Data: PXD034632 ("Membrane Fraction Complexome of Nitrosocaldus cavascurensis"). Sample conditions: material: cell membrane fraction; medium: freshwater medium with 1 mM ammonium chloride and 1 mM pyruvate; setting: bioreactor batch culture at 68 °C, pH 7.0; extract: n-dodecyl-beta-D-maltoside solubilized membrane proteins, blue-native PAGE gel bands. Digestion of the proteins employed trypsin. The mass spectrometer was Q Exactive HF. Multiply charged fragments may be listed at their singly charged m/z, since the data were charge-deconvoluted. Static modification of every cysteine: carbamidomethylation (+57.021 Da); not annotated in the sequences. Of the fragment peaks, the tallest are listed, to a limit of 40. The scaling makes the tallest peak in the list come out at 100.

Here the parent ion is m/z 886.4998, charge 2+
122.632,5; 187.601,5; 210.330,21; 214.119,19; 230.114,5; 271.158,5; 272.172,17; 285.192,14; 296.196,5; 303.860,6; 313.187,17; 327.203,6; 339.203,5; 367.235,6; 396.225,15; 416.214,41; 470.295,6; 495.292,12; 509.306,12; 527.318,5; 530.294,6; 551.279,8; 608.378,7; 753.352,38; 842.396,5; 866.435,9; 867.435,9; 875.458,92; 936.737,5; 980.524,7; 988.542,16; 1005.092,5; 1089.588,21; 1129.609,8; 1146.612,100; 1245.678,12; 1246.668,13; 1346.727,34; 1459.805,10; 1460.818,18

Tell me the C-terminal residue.
Arginine, i.e. R.

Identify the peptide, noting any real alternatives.
AAAVLTVGTLPAGVTSTSR
P(correct): 99%

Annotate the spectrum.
[(551.279, "y5"), (875.458, "y9"), (988.542, "y10"), (1089.588, "y11"), (1146.612, "y12"), (1245.678, "y13"), (1346.727, "y14"), (1459.805, "y15"), (214.119, "b3"), (313.187, "b4"), (527.318, "b6"), (509.306, "b6-H2O"), (608.378, "b7-H2O"), (285.192, "a4"), (339.203, "internal LPAG"), (1460.818, "y15 isotope")]

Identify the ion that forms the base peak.
m/z 1146.612 is assigned as y12, that is, the last 12 residues (GTLPAGVTSTSR), charge 1+.

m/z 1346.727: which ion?
What appears at m/z 1346.727 is y14, namely the last 14 residues (TVGTLPAGVTSTSR), charge 1+.